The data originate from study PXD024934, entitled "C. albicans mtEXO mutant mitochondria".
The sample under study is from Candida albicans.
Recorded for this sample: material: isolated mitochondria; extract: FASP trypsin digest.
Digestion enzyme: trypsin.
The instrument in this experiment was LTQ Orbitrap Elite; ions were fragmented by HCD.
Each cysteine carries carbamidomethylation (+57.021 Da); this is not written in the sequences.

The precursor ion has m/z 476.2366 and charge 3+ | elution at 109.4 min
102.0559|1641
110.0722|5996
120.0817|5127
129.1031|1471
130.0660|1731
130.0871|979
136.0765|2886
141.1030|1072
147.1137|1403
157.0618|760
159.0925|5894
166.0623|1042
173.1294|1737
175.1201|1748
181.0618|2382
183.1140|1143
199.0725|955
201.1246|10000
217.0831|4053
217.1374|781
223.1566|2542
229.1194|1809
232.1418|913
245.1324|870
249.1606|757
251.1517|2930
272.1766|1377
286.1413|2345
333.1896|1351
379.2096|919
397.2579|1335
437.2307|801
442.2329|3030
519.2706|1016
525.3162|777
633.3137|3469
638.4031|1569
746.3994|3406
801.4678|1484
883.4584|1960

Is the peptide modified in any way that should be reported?
No, there is none to report.

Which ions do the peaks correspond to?
- 110.0722: Imm-H
- 159.0925: Imm-W
- 217.0831: a2
- 633.3137: y5
- 746.3994: y6
- 442.2329: y7^2
- 883.4584: y7
- 175.1201: y1
- 102.0559: Imm-E
- 333.1896: y3
- 519.2706: y4
- 232.1418: y2
- 437.2307: int(WIH)

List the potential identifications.
  DEWIHINWTGR (secure)